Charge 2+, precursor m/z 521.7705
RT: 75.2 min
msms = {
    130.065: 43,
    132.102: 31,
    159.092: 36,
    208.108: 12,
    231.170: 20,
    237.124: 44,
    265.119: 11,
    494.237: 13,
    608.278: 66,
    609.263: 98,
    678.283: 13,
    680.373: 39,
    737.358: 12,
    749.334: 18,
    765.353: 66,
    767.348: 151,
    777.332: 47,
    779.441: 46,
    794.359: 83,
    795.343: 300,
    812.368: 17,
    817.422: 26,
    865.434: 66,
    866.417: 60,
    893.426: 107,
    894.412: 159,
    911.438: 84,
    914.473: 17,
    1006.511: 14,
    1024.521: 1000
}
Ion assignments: 132.102 = y1, 231.170 = y2, 817.422 = y6, 914.473 = y7, 812.368 = b6, 911.438 = b7, 208.108 = b2-H2O, 494.237 = b4-NH3, 608.278 = b5-H2O, 609.263 = b5-NH3, 794.359 = b6-H2O, 795.343 = b6-NH3, 893.426 = b7-H2O, 894.412 = b7-NH3, 159.092 = Imm-W
Hits:
  QPERDWVL (confident, 99%)
PTMs: none; Formula: C47H71N13O14; Calculated mass: 1041.5243 Da; Mass error: +2.0 ppm; Matched intensity: 40%; Bonds covered: 4 of 7; Protein: Probable ATP-dependent RNA helicase DDX17 (DDX17, Q92841); Taxon: Homo sapiens; Residues whose order the peaks leave open: E3-W6

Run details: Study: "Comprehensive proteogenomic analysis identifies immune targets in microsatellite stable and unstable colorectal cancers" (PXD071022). The sample analysed here came from Homo sapiens. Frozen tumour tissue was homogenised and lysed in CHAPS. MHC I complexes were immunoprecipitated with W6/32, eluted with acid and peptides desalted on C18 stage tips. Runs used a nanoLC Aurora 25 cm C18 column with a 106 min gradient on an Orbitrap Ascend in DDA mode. Experimental condition: material: primary tumor tissue (large intestine); clinical group: colorectal adenocarcinoma; extract: HLA class I peptides (W6/32 immunoprecipitation). Sample preparation did not include digestion with a protease. Instrument = Orbitrap Ascend.